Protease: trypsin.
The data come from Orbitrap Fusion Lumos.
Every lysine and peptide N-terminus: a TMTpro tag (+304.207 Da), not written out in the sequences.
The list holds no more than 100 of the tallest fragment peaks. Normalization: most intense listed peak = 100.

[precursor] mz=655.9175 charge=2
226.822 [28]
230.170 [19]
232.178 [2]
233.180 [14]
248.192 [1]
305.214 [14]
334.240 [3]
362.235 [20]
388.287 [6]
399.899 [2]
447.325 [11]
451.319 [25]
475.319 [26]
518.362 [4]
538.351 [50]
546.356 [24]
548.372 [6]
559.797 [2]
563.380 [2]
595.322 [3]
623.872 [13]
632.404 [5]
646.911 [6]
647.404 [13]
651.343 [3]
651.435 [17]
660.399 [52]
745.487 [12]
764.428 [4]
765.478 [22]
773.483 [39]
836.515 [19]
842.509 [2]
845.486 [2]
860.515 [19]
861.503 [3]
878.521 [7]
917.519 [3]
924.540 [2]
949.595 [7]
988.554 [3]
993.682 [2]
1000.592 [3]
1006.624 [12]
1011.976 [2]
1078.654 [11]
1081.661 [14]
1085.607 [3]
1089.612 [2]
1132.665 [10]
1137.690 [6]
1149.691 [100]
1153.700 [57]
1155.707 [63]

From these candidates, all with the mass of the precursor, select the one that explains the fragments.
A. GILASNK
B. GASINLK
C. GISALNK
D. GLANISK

Answer: D

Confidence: firm
Assigned peaks: intact tag (305.214); a1 (334.240); b1 (362.235); a2 (447.325); y1 (451.319); b2 (475.319); a3 (518.362); y2 (538.351); b3 (546.356); a4 (632.404); precursor-H2O++ (646.911); precursor-NH3++ (647.404); y3 (651.435); b4 (660.399); a5 (745.487); y4 (765.478); b5 (773.483); y5 (836.515); b6-H2O (842.509); b6 (860.515); y6 (949.595)